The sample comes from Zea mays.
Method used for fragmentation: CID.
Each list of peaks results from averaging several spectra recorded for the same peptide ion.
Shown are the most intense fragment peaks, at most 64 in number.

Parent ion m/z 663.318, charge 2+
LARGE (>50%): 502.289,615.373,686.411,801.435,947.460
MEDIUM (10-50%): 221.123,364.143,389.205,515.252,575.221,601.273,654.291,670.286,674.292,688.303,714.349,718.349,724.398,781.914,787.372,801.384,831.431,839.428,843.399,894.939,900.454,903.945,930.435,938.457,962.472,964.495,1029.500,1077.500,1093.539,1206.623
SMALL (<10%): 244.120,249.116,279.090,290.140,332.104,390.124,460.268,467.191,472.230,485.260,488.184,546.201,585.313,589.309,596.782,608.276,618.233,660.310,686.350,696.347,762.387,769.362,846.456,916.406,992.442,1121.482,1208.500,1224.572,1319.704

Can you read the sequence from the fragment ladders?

The neutral mass calculated from the precursor m/z 663.318 and charge 2+ is 1324.621 Da.

y series, read from the C-terminus, starting from water plus a proton (19.018):
y(n) 460.268: +441.250 = a gap that this step does not resolve
y(n) 589.309: +129.041 = E
y(n) 718.349: +129.040 = E
y(n) 831.431: +113.082 = L/I
y(n) 962.472: +131.041 = M
y(n) 1077.500: +115.028 = D
y(n) 1224.572: +147.072 = F
MH+ - last y ion: 101.06 = T

From a start of one proton (1.007), the b ions read from the N-terminal end:
b2 249.116: +248.109 = maybe F + T; order not shown
b3 364.143: +115.027 = D

So far the sequence reads TFDMLEE(441.250 Da), with masses in place of the unread parts. Mass does not tell L from I, so L stands for either.

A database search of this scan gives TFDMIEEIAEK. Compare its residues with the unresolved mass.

441.250: IAEK, 441.259 by calculation
Its calculated mass is 1324.622 Da, and the precursor gives 1324.621.

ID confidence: confident, 99%
Matched peaks:
m/z 221.123: a2
m/z 249.116: b2
m/z 364.143: b3
m/z 460.268: y4
m/z 589.309: y5
m/z 654.291: p-H2O²⁺
m/z 718.349: y6
m/z 831.431: y7
m/z 962.472: y8
m/z 1077.500: y9
m/z 1224.572: y10